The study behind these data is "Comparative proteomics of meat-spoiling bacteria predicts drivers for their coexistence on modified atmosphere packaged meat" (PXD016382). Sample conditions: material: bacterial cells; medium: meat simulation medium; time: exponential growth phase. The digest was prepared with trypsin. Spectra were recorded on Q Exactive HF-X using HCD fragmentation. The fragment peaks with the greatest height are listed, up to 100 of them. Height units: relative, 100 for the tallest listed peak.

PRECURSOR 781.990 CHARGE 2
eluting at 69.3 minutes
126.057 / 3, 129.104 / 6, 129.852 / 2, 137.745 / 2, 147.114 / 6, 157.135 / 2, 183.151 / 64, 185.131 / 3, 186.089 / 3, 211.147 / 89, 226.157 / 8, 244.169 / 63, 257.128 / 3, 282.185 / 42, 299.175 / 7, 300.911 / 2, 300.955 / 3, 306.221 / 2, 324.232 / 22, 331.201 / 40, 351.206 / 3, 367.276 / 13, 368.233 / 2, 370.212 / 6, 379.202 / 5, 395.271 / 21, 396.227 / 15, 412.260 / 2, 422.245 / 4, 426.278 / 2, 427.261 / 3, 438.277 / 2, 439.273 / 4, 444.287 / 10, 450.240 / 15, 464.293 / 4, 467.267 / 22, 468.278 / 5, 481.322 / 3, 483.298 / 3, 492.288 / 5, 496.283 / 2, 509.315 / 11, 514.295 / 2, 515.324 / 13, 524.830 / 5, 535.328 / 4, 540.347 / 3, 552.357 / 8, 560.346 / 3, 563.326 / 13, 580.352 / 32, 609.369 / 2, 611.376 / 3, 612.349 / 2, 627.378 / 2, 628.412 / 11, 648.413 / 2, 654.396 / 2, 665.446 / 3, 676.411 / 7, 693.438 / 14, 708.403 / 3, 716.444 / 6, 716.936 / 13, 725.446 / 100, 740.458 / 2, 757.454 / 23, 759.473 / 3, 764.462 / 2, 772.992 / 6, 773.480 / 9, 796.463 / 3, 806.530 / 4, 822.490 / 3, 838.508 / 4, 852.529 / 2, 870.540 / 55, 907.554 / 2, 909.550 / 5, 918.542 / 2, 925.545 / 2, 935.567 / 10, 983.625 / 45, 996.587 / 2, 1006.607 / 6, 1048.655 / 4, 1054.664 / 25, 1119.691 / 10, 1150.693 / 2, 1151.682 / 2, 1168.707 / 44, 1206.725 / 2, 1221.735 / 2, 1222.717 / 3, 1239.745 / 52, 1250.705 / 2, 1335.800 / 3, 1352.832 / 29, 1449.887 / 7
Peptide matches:
1. IPLANAIIELALSPK (very high)
Theoretical neutral mass: 1561.9443 Da; Matched intensity: 88%; Backbone bonds with an ion: 14 of 14; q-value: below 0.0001; Neutral mass: 1561.965 Da; Stretches of unproven order: none
Peak labels: [(147.114, "y1"), (244.169, "y2"), (331.201, "y3"), (444.287, "y4"), (515.324, "y5"), (628.412, "y6"), (757.454, "y7"), (870.540, "y8"), (983.625, "y9"), (1054.664, "y10"), (1168.707, "y11"), (1239.745, "y12"), (1352.832, "y13"), (1449.887, "y14"), (725.446, "y14(2+)"), (211.147, "b2"), (324.232, "b3"), (395.271, "b4"), (509.315, "b5"), (580.352, "b6"), (693.438, "b7"), (806.530, "b8"), (935.567, "b9"), (1048.655, "b10"), (1119.691, "b11"), (129.104, "y1-H2O"), (226.157, "y2-H2O"), (426.278, "y4-H2O"), (427.261, "y4-NH3"), (852.529, "y8-H2O"), (1150.693, "y11-H2O"), (1151.682, "y11-NH3"), (1221.735, "y12-H2O"), (1222.717, "y12-NH3"), (1335.800, "y13-NH3"), (716.444, "y14-H2O(2+)"), (716.936, "y14-NH3(2+)"), (306.221, "b3-H2O"), (492.288, "b5-NH3"), (563.326, "b6-NH3"), (676.411, "b7-NH3"), (918.542, "b9-NH3"), (183.151, "a2"), (367.276, "a4"), (481.322, "a5"), (552.357, "a6"), (665.446, "a7"), (773.480, "parent-NH3(2+)"), (157.135, "LA-CO internal"), (185.131, "LA internal"), (186.089, "AN internal"), (257.128, "ANA internal"), (282.185, "PLA internal"), (299.175, "LAN internal"), (370.212, "LANA internal"), (396.227, "PLAN internal"), (412.260, "NAII internal"), (467.267, "PLANA internal")]